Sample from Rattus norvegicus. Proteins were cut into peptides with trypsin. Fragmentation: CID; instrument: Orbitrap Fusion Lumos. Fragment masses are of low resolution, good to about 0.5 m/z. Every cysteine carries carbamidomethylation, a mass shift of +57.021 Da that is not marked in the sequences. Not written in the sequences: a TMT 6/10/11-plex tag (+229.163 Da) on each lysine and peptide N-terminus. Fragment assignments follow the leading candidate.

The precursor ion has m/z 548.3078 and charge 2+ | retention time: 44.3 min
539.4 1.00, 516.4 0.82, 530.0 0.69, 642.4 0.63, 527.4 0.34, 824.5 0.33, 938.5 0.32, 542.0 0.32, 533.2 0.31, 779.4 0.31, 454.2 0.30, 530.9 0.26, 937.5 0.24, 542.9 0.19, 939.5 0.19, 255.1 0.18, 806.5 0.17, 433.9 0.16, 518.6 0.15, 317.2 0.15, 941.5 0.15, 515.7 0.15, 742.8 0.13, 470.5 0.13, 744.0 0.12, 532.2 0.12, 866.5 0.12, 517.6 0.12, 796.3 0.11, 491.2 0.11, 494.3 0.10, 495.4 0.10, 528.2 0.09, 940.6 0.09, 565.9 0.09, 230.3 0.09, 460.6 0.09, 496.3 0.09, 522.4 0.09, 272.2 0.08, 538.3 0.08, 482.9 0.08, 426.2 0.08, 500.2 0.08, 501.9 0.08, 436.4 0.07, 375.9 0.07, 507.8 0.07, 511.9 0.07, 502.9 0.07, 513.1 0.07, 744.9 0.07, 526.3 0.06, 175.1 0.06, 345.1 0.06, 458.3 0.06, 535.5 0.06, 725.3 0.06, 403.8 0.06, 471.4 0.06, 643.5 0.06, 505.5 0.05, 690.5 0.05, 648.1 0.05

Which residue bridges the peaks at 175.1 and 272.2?
They sit 97.1 apart, and that matches proline (P) (residue mass 97.1).

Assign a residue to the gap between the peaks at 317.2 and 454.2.
The observed gap, 137.0, agrees with the residue mass of histidine (H), 137.1.

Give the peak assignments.
175.1 y1 +R, 272.2 y2 +P, 458.3 y4 +SV, 642.4 y6 +PS, 779.4 y7 +H, 317.2 b1 +S, 454.2 b2 +H, 725.3 b5 +PSS, 824.5 b6 +V, 255.1 y2-NH3, 806.5 b6-H2O, 426.2 a2, 539.4 precursor-H2O 2+, 643.5 y6 iso1

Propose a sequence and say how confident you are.
SHPSSVPR
Assignment confidence: 98%

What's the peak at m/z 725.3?
Ion: b5. m/z: 725.3. Corresponds to the first 5 residues (SHPSS), charge 1+.

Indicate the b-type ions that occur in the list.
b1, b2, b5 and b6.